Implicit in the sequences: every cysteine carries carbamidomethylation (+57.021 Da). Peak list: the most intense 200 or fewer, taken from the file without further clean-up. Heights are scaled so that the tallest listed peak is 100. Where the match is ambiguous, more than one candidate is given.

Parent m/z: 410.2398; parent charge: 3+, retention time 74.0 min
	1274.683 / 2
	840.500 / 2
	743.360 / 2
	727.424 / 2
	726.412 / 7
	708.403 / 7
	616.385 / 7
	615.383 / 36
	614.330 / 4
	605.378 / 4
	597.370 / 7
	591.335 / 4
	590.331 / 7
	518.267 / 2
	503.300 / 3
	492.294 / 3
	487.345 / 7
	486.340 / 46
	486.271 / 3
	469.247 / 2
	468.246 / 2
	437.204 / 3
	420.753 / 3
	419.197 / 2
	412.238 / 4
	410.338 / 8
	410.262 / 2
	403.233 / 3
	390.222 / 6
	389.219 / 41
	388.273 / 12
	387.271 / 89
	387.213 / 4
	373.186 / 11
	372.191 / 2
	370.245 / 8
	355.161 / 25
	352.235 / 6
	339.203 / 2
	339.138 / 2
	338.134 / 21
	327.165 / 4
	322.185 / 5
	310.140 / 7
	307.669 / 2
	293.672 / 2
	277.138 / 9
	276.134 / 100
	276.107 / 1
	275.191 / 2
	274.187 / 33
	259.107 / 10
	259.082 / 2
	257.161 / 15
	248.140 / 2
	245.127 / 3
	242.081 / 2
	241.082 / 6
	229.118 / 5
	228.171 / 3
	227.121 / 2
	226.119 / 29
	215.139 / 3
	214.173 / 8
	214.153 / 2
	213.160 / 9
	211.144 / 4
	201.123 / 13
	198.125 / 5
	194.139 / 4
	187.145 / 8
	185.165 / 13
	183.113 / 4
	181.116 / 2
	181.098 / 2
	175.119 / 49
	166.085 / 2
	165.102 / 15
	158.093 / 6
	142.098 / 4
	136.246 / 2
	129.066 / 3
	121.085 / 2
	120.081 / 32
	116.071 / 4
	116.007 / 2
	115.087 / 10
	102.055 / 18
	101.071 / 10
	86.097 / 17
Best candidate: FQIPQEVLVR (prob. 99%)
Modified residues: none | Chemical formula: C57H93N15O15 | Precursor error: +0.0 ppm | Intensity explained: 78% | Bond coverage: 8 of 9 | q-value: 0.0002 | Order taken from the database: F1-Q2
Assignments:
ion	m/z
immonium L/I	86.097
immonium Q	101.071
immonium E	102.055
immonium F	120.081
immonium F+i	121.085
y1-17	158.093
y1	175.119
internal VL-28	185.165
y3^2	194.139
internal PQ-28	198.125
internal EV-28	201.123
internal IP	211.144
internal VL	213.160
internal PQ	226.119
internal PQ+i	227.121
internal EV	229.118
a2	248.140
y2-17	257.161
b2-17	259.107
y2	274.187
y2+i	275.191
b2	276.134
b2+i	277.138
internal QIP	339.203
internal PQE	355.161
y3-17	370.245
b3-17	372.191
y3	387.271
y3+i	388.273
b3	389.219
b3+i	390.222
y7-17^2	412.238
y7^2	420.753
internal IPQE	468.246
b4-17	469.247
b4	486.271
y4	486.340
y4+i	487.345
y5-18	597.370
b5	614.330
y5	615.383
y5+i	616.385
y6-17	726.412
y7	840.500

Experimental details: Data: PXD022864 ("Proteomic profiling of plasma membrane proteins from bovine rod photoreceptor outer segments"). Species in the dataset: Bos taurus and Mus musculus. The sample: material: retina serial section; section number: 2. Proteolysis was carried out with trypsin. Data were collected with HCD fragmentation on Q Exactive HF.